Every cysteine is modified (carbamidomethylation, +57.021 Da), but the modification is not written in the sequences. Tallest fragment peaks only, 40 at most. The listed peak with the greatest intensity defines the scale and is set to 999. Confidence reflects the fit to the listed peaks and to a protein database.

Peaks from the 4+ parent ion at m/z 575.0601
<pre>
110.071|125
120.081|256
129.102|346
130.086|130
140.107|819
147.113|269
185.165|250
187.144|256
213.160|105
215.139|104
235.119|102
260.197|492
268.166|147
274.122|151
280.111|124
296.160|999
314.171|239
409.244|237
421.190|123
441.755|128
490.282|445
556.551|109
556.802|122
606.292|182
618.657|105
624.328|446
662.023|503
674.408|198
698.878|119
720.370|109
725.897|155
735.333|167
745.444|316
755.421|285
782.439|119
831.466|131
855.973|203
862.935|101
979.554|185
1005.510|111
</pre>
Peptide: EK(prop)LCFLDKVEPHATIAEIK
How sure: probable
Other contenders: none
Elemental formula: C104H169N25O31S; Cleavages seen: 12 of 18; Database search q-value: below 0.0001; Protein: Very-long-chain enoyl-CoA reductase (TECR, Q9NZ01); Residues: 15-33; Taxon: Homo sapiens
Peak labels: 147.113 (y_1), 260.197 (y_2), 674.408 (y_6), 745.444 (y_7), 441.755 (y_8++), 979.554 (y_9), 490.282 (y_9++), 725.897 (y_13++), 782.439 (y_14++), 855.973 (y_15++), 624.328 (y_16+++), 662.023 (y_17+++), 314.171 (b_2), 862.935 (b_14++), 129.102 (y_1-H2O), 130.086 (y_1-NH3), 296.160 (b_2-H2O), 409.244 (b_3-H2O), 187.144 (int. TI-CO), 215.139 (int. TI), 235.119 (int. PH), 274.122 (int. LC), 421.190 (int. LCF), 110.071 (immonium H), 120.081 (immonium F)

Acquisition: Organisms in this study: Escherichia coli and Homo sapiens. Sample details: strain: A549; material: cells; treatment: 4% formaldehyde fixation; dose: 1 mM labeling reagent; time: 30 min labeling; medium: Ham's F-12K with 10% FBS. Proteolysis was carried out with trypsin. Peptides were fragmented with HCD and the spectra were recorded on Orbitrap Eclipse.